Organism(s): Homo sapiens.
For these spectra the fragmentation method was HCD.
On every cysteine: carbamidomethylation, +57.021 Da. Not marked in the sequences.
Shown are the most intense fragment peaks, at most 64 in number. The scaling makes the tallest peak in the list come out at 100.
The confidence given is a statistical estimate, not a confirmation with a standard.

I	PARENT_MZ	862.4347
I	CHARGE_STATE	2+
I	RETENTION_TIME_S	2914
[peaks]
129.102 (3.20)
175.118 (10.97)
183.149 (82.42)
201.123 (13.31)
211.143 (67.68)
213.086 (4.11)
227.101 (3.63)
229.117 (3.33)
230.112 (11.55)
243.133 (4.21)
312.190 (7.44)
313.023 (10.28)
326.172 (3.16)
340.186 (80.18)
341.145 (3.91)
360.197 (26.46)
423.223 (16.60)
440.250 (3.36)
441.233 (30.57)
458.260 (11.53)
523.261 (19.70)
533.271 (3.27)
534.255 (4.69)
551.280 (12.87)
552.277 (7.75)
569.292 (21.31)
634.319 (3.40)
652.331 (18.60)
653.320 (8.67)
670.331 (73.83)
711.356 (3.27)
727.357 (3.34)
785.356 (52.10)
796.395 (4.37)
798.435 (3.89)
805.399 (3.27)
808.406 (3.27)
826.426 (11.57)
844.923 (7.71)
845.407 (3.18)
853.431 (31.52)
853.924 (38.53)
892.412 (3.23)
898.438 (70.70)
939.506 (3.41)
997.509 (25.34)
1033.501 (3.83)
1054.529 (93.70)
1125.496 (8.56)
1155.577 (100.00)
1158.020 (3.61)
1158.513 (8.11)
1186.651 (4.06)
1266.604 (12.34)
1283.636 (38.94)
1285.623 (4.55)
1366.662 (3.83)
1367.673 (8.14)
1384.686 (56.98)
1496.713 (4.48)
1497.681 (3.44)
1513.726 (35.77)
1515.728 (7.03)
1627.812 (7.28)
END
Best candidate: PLETQTGVLDFYGQR [99%]
Mods: none
Molecular formula: C77H118N20O25
From protein: Trafficking protein particle complex subunit 11 (TRAPPC11, Q7Z392)
Residues: 381-395
Species: Homo sapiens
Residues whose order the peaks leave open: P1-L2, G13-Q14
Fragment annotation: y1 (175.118), a2 (183.149), int. LD-CO (201.123), b2 (211.143), int. LD (229.117), int. TQ (230.112), int. LE (243.133), a3 (312.190), b3 (340.186), y3 (360.197), b4-H2O (423.223), b4 (441.233), y4 (523.261), b5-H2O (551.280), b5 (569.292), b6-H2O (652.331), b6 (670.331), b7 (727.357), y6 (785.356), a8 (798.435), y14-NH3²⁺ (805.399), b8 (826.426), precursor-H2O²⁺ (853.431), precursor-NH3²⁺ (853.924), y7 (898.438), b9 (939.506), y8 (997.509), b10 (1054.529), y10 (1155.577), y11-NH3 (1266.604), y11 (1283.636), y12-H2O (1366.662), y12 (1384.686), y13-NH3 (1496.713), y13 (1513.726)